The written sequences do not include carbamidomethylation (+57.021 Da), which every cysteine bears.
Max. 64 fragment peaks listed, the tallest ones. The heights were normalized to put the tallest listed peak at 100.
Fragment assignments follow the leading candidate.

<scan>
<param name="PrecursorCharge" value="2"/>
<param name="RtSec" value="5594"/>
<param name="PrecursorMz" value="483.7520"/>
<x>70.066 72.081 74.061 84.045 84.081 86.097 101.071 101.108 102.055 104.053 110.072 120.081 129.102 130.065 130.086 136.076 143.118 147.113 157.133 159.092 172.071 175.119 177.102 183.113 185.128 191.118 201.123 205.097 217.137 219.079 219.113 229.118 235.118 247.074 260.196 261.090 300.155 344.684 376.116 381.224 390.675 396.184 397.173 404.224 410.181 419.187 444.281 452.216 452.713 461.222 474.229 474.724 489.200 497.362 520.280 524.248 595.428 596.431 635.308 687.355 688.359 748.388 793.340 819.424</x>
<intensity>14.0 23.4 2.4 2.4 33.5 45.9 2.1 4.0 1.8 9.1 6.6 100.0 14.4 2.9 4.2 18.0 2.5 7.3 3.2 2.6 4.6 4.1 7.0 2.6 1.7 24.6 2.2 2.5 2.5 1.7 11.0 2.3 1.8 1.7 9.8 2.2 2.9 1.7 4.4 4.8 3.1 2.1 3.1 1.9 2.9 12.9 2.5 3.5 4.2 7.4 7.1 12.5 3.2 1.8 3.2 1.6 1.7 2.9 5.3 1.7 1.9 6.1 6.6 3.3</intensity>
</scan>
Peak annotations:
- imm. E-H2O, 84.045
- imm. K-NH3, 84.081
- imm. L/I, 86.097
- imm. K, 101.108
- imm. E, 102.055
- imm. M, 104.053
- imm. F, 120.081
- y1-H2O+, 129.102
- y1-NH3+, 130.086
- y1+, 147.113
- int AL-CO, 157.133
- int AL, 185.128
- a2+, 191.118
- int LD-CO, 201.123
- int DM-CO, 219.079
- b2+, 219.113
- int LD, 229.118
- int DM, 247.074
- y2+, 260.196
- int ME, 261.090
- int ALD, 300.155
- int DME, 376.116
- int LDME, 489.200
- y4+, 520.280
- y5+, 635.308
- y6+, 748.388
- y7+, 819.424
Rank 1: FALDMELK
Assignment confidence: very high
Competing matches: none
Formula: C44H71N9O13S; Error: +0.3 ppm; Bond coverage: 6 of 7; Protein's organism: Dicentrarchus labrax; Measured neutral mass: 965.489 Da

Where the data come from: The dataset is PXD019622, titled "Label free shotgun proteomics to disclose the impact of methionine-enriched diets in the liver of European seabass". Sample: Dicentrarchus labrax. The sample: material: liver; time: 85 days of feeding. The enzyme used for digestion was trypsin. Data acquired on Q Exactive.